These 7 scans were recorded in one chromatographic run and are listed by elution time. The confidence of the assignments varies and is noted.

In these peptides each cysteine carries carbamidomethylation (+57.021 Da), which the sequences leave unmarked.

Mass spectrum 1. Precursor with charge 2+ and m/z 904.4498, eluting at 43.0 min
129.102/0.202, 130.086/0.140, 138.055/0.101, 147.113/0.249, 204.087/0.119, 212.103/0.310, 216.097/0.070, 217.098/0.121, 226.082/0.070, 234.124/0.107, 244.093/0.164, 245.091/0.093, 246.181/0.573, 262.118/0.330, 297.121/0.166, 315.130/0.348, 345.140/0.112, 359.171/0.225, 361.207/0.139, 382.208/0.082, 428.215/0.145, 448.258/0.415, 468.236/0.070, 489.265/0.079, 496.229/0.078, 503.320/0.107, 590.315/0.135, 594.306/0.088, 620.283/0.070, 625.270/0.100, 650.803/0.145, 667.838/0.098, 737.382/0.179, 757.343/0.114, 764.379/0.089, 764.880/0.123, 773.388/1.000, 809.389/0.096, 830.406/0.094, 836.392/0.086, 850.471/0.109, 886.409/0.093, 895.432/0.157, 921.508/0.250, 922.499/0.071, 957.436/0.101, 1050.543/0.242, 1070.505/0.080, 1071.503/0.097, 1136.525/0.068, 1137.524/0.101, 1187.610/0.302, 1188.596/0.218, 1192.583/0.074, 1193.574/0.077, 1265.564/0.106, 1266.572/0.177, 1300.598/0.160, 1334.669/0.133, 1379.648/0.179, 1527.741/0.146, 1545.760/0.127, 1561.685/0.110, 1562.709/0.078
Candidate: FNPNFHEALFTQDVK selected as M+1
Probability correct: 99%
Modifications: none
Annotation: 129.102 y1-H2O, 130.086 y1-NH3, 147.113 y1, 212.103 int NP, 216.097 int QD-CO, 234.124 a2, 244.093 int QD, 245.091 b2-NH3, 246.181 y2, 262.118 b2, 345.140 int TQD, 359.171 b3, 361.207 y3, 489.265 y4, 496.229 int PNFH, 590.315 y5, 594.306 y10^2+, 620.283 b5, 625.270 int PNFHE, 650.803 b11-H2O^2+, 667.838 y11^2+, 737.382 y6, 757.343 b6, 764.379 y13-H2O^2+, 764.880 y13-NH3^2+, 773.388 y13^2+, 830.406 y14^2+, 850.471 y7, 895.432 precursor-NH3^2+, 921.508 y8, 957.436 b8, 1050.543 y9, 1070.505 b9, 1071.503 b9 isotope, 1187.610 y10, 1300.598 b11-H2O, 1334.669 y11, 1527.741 y13-H2O, 1545.760 y13, 1561.685 b13

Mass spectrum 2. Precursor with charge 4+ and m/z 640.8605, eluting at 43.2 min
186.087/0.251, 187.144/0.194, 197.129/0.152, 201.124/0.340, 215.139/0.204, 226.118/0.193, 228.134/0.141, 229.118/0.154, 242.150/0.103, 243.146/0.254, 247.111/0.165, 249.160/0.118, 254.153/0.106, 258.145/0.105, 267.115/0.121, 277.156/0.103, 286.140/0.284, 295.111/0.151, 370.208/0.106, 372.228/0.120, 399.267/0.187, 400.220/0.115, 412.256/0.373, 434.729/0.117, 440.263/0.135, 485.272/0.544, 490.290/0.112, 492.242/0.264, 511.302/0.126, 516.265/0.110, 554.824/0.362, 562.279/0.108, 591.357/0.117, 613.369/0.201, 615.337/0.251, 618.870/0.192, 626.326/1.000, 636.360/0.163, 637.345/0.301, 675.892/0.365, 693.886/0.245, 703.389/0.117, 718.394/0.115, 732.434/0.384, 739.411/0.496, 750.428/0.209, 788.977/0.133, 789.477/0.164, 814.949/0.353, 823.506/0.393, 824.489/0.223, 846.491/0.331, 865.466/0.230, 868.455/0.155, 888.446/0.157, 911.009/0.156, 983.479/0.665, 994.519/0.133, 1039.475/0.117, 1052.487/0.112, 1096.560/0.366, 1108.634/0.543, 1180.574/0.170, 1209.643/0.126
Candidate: RPSVADLEDLINKPSTPLKPSGPK selected as M+1
Probability correct: 99%
Modifications: none
Annotation: 201.124 int DL-CO, 228.134 int IN, 229.118 int DL, 243.146 int NK, 258.145 int SVA, 286.140 int VAD, 370.208 b7^2+, 412.256 y8^2+, 434.729 b8^2+, 440.263 b4, 485.272 y5, 492.242 b9^2+, 511.302 b5, 554.824 y11^2+, 613.369 y6, 618.870 y12^2+, 626.326 b6, 636.360 precursor-NH3^4+, 675.892 y13^2+, 732.434 y14^2+, 739.411 b7, 788.977 y15^2+, 789.477 y15^2+ isotope, 823.506 y8, 846.491 y16^2+, 868.455 b8, 911.009 y17^2+, 983.479 b9, 1096.560 b10, 1108.634 y11, 1209.643 b11

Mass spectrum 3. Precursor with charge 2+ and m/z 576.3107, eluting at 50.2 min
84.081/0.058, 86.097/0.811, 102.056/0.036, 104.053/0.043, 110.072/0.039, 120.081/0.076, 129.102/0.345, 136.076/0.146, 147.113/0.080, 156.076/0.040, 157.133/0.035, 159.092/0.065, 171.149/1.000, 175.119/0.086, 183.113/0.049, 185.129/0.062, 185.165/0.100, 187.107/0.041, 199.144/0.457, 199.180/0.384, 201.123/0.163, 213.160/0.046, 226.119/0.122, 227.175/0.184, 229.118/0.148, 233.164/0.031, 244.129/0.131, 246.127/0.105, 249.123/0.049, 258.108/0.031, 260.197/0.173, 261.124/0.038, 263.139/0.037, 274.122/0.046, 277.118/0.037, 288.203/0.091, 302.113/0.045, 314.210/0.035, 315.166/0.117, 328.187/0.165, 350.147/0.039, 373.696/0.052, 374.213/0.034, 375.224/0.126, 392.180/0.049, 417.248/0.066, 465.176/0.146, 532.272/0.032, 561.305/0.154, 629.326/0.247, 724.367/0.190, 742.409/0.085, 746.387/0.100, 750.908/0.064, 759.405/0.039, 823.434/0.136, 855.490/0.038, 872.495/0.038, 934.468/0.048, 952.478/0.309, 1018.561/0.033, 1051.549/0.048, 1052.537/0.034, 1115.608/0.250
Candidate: VVEVYWDLK selected as M+1
Probability correct: 99%
Modifications: none
Annotation: 84.081 imm K-NH3, 86.097 imm L/I, 102.056 imm E, 129.102 y1-H2O, 136.076 imm Y, 147.113 y1, 159.092 imm W, 171.149 a2, 199.144 b2, 201.123 int VE-CO, 229.118 int VE, 260.197 y2, 263.139 int VY, 302.113 int WD, 328.187 b3, 350.147 int YW, 375.224 y3, 392.180 int EVY, 465.176 int YWD, 561.305 y4, 724.367 y5, 823.434 y6, 934.468 y7-H2O, 952.478 y7, 1051.549 y8

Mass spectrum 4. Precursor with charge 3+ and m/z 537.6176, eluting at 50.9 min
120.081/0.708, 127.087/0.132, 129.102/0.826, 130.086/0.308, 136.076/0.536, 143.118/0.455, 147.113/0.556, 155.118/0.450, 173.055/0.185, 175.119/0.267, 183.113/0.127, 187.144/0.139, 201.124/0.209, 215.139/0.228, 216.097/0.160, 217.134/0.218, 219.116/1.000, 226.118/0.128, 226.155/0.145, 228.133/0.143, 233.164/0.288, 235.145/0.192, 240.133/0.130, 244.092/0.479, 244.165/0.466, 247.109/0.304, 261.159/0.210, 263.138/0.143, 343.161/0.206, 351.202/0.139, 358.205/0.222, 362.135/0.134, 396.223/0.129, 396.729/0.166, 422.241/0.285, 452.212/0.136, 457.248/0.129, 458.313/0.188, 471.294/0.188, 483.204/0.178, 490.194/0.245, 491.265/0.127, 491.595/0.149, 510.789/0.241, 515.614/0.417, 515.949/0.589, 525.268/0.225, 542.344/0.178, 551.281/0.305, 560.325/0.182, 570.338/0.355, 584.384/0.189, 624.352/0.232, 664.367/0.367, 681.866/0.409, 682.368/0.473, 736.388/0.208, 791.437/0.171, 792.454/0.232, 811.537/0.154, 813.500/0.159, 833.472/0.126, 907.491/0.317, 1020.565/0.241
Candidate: M(ox)VDGAVLDKLEAGFK selected as M+2
Probability correct: 99%
Modifications: oxidation on M1
Annotation: 120.081 imm F, 129.102 y1-H2O, 130.086 y1-NH3, 147.113 y1, 183.113 b2-CH4SO, 219.116 a2, 228.133 int GAV, 244.092 int DGA, 247.109 b2, 343.161 int VDGA, 351.202 y3, 362.135 b3, 396.729 y7^2+, 422.241 y4, 490.194 b5, 510.789 y9^2+, 515.614 precursor-CH4SO^3+, 515.949 precursor-CH4SO^3+ isotope, 525.268 b6-CH4SO, 551.281 y5, 560.325 y10^2+, 624.352 y12^2+, 664.367 y6, 681.866 y13^2+, 682.368 y13^2+ isotope, 792.454 y7, 907.491 y8, 1020.565 y9

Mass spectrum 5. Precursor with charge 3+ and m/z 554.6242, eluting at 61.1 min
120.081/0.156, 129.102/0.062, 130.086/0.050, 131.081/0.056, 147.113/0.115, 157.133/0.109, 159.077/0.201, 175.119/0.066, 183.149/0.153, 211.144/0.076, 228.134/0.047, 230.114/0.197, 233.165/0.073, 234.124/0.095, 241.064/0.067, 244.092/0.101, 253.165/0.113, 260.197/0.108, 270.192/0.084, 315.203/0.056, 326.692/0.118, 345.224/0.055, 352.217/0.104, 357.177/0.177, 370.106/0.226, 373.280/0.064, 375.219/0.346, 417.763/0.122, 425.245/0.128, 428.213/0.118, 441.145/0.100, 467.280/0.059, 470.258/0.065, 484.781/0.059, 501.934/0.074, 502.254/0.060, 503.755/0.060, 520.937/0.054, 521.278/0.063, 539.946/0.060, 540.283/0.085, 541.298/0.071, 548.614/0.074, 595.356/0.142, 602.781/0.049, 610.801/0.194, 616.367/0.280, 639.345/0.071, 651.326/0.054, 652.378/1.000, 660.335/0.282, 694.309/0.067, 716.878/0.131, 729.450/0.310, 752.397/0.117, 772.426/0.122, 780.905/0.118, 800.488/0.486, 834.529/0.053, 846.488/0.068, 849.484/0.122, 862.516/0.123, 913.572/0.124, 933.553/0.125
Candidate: TGAIVDVPVGEQILGR, carrying a calcium ion in place of two protons (+37.947 Da) at an undetermined site
Probability correct: 90%
Annotation: 131.081 a2, 159.077 b2, 175.119 y1, 230.114 b3, 345.224 y3, 428.213 int GEQI, 484.781 y9^2+, 501.934 y14^3+, 520.937 y15^3+, 548.614 precursor-H2O^3+, 610.801 y11^2+, 651.326 y12-H2O^2+, 660.335 y12^2+, 694.309 b7, 716.878 y13^2+, 752.397 y14^2+, 772.426 y7, 780.905 y15^2+

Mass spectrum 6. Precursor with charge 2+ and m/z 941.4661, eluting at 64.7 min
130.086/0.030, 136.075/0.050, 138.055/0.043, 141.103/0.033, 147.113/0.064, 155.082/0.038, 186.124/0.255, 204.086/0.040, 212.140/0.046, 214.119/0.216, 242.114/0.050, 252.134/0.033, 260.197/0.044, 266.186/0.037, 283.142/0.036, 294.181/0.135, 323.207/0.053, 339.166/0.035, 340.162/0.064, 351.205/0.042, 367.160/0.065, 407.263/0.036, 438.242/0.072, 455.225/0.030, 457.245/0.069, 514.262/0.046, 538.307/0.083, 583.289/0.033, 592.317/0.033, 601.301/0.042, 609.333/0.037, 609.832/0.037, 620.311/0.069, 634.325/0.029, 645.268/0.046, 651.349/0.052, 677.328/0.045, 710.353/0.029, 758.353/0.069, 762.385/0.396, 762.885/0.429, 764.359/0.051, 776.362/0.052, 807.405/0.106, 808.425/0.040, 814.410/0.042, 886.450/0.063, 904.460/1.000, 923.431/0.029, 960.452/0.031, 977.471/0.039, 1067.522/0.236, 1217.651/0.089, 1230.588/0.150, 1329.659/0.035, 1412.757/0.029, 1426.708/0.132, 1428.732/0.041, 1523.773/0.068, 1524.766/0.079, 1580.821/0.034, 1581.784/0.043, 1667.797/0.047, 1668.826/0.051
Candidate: NVSGPPVYYPPGDMFLK selected as M+1
Probability correct: 99%
Modifications: none
Annotation: 130.086 y1-NH3, 136.075 imm Y, 147.113 y1, 155.082 int GP, 186.124 a2, 214.119 b2, 242.114 int SGP, 252.134 int GPP, 260.197 y2, 283.142 b3-H2O, 294.181 int PPV, 339.166 int SGPP, 340.162 b4-H2O, 351.205 int GPPV, 367.160 int PPGD, 407.263 y3, 455.225 b5, 457.245 int PPVY, 538.307 y4, 620.311 int PPVYY, 634.325 b7-NH3, 645.268 int PPGDMF, 651.349 b7, 710.353 y6, 762.385 y13^2+, 762.885 y13^2+ isotope, 807.405 y7, 814.410 b8, 886.450 y8-H2O, 904.460 y8, 960.452 b9-NH3, 977.471 b9, 1067.522 y9, 1230.588 y10, 1329.659 y11, 1426.708 y12, 1523.773 y13, 1524.766 y13 isotope

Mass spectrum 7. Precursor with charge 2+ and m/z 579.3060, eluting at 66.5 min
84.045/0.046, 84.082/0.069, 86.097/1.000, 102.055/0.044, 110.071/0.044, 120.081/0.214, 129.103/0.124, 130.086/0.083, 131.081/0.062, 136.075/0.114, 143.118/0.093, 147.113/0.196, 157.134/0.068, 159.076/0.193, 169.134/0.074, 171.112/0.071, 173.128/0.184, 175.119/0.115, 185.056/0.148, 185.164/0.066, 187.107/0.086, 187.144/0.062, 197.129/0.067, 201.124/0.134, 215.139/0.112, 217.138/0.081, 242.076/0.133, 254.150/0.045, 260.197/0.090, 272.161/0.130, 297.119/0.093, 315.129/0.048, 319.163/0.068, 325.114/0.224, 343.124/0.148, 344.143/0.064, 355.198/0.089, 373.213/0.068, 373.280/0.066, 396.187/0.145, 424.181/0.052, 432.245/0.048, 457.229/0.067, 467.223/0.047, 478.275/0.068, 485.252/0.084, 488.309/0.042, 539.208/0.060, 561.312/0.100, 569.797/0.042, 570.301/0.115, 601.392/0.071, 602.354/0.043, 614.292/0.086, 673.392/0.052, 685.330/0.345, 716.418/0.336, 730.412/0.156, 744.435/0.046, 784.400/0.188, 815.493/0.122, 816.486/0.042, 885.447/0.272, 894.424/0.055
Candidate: SN(-nh3)GTVDIDLLK
Probability correct: 75%
Also possible: none of these (25%)
Annotation: 84.082 imm K-NH3, 86.097 imm L/I, 129.103 y1-H2O, 130.086 y1-NH3, 147.113 y1, 185.056 b2, 242.076 b3, 260.197 y2, 315.129 a4, 325.114 b4-H2O, 343.124 b4, 344.143 int DID, 373.280 y3, 424.181 b5-H2O, 457.229 int DIDL, 478.275 y9-H2O^2+, 488.309 y4, 539.208 b6-H2O, 570.301 precursor-H2O^2+, 601.392 y5, 716.418 y6, 815.493 y7

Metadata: Sample species: Psylliodes chrysocephalus. Conditions of this sample: material: whole body, adult females (pool of 4). The protease here was trypsin. Mass spectrometer Q Exactive, fragmentation HCD.